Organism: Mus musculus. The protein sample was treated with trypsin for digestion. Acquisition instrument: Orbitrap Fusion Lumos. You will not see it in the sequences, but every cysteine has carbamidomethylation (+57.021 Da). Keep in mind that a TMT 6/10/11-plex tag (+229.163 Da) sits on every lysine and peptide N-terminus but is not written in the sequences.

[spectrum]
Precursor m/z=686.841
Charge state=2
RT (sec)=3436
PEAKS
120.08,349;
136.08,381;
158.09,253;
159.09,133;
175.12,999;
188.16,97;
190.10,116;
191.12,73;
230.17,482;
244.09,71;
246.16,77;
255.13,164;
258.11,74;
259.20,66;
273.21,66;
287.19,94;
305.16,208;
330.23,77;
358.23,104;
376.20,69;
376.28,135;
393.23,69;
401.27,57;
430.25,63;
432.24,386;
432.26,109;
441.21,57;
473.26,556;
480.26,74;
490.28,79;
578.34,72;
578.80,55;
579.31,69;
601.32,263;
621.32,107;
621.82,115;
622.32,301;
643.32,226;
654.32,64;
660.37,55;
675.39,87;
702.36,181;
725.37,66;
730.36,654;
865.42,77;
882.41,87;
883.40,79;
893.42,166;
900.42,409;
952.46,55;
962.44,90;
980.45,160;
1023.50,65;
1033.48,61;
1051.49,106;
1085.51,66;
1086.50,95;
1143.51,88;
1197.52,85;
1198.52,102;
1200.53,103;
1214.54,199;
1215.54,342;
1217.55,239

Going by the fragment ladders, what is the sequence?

Precursor m/z 686.841, charge 2+, neutral mass 1371.667 Da.

Reading the y ions from the C-terminus, with water plus a proton (19.018) as the start:
y1 175.12: +156.10 = R
y3 393.23: +218.11 = a gap that could be A + F
y4 480.26: +87.03 = S
y5 643.32: +163.06 = Y
y7 900.42: +257.10 = a gap that could be A + W, or C(+57.02) + P, or E + Q
From: last y ion; to: whole peptide (MH+); difference: 472.25 = a gap that could be D + Q, or E + N, or G + W, after taking off the terminal +229.16

From a start of one proton (1.007), the b ions read from the N-terminal end:
b1 287.19: +286.18 = G with the terminal +229.16
b2 358.23: +71.04 = A
b3 473.26: +115.03 = D
b4 601.32: +128.06 = Q
b5 730.36: +129.04 = E
b6 893.42: +163.06 = Y
b7 980.45: +87.03 = S
b8 1051.49: +71.04 = A
Step from the final b ion to the whole peptide (MH+ - H2O): 303.17 = a gap that could be F + R

Given the precursor mass, the b ion at 1051.49 and the y ion at 175.12 break bonds that are 147.07 apart: F

Match = GADQEYSAFR, mass (calc.) = 1371.662 Da.

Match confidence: confident
Fragment assignments:
ion	m/z
y1	175.12
y3	393.23
y4	480.26
y5	643.32
y7	900.42
b1	287.19
b2	358.23
b3	473.26
b4	601.32
b5	730.36
b6	893.42
b7	980.45
b8	1051.49
y1-NH3	158.09
y2-NH3	305.16
y3-NH3	376.20
y7-H2O	882.41
y7-NH3	883.40
b7-H2O	962.44
b8-H2O	1033.48
a1	259.20
a2	330.23
a5	702.36
a6	865.42
a7	952.46
a8	1023.50
internal-DQ	244.09
internal-QE	258.11
imm F	120.08
imm Y	136.08
intact tag	230.17